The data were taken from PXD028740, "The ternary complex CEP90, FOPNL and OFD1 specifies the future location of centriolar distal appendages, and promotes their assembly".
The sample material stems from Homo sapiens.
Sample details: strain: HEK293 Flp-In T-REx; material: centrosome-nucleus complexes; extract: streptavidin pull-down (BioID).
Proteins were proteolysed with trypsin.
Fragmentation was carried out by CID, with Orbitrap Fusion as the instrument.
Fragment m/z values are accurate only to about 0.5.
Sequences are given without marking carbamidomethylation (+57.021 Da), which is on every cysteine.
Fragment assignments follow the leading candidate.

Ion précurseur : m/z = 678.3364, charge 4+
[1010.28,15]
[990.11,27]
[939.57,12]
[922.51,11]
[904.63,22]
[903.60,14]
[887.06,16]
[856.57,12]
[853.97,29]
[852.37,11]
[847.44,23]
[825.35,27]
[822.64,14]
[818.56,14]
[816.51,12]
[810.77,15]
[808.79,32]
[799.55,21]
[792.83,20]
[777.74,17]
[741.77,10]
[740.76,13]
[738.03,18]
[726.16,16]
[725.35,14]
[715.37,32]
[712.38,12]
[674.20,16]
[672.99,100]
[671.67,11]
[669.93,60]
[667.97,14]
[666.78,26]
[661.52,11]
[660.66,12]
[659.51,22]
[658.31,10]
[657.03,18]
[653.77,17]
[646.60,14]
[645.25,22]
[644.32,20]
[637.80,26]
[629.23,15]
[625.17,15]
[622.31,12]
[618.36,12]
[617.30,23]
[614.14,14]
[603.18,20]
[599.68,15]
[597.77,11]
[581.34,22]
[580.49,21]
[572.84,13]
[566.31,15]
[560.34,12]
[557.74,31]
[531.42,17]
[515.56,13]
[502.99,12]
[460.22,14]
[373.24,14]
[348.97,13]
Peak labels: y3 +PEK = 373.24, y4 +S = 460.22, y5 +A = 531.42, y6 +I = 644.32, y7 +A = 715.37, y8 +T = 816.51, y9 +S = 903.60, b12^2 = 725.35, b14^2 +PC = 853.97, b15^2 +T = 904.63
Proposed peptides:
#1 KHIKEEPLSEEEPCTSTAIASPEK - 0.99
Mods: only the fixed ones
Chemical formula: C115H188N30O43S
Theoretical neutral mass: 2709.3167 Da
Error: -0.1 ppm
Explained intensity: 16%
Protein: Nucleolar protein 58 (NOP58, Q9Y2X3)
Residues: 494-517
Protein's organism: Homo sapiens
Order taken from the database: K1-E12, P13-C14, P22-K24